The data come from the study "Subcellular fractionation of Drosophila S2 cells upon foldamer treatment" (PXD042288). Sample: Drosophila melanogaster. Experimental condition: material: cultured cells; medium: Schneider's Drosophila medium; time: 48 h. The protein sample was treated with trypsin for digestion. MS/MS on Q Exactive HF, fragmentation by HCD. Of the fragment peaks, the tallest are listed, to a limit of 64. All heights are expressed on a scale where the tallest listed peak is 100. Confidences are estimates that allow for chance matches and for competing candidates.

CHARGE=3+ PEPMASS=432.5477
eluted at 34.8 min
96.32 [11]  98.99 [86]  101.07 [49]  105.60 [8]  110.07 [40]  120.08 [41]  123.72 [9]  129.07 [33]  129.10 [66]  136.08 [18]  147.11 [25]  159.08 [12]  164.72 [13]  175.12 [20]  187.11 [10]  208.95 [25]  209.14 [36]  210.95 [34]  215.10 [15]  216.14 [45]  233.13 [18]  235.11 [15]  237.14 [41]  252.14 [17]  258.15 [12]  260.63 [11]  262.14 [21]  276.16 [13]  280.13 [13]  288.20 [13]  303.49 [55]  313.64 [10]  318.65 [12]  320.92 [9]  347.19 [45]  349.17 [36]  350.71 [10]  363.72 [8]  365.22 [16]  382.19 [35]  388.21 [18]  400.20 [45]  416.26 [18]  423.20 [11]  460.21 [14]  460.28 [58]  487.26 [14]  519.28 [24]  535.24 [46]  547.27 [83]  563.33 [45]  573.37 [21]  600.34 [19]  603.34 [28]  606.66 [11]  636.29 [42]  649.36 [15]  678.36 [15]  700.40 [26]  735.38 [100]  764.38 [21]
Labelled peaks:
262.14: y2
349.17: y3
535.24: y5
636.29: y6
318.65: y6++
237.14: b2
400.20: b3
547.27: b4
382.19: b3-H2O
209.14: a2
110.07: imm H
120.08: imm F
136.08: imm Y
Candidate: HVYFITGESKD, 0.99
Modified residues: none
Chemical formula: C59H86N14O19
Bond coverage: 7 of 10
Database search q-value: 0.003
Source protein: Heat shock protein 83 (Hsp83, P02828)
Position in protein: 475-485
Measured neutral mass: 1294.621 Da
Stretches of unproven order: H1-V2, G7-E8, K10-D11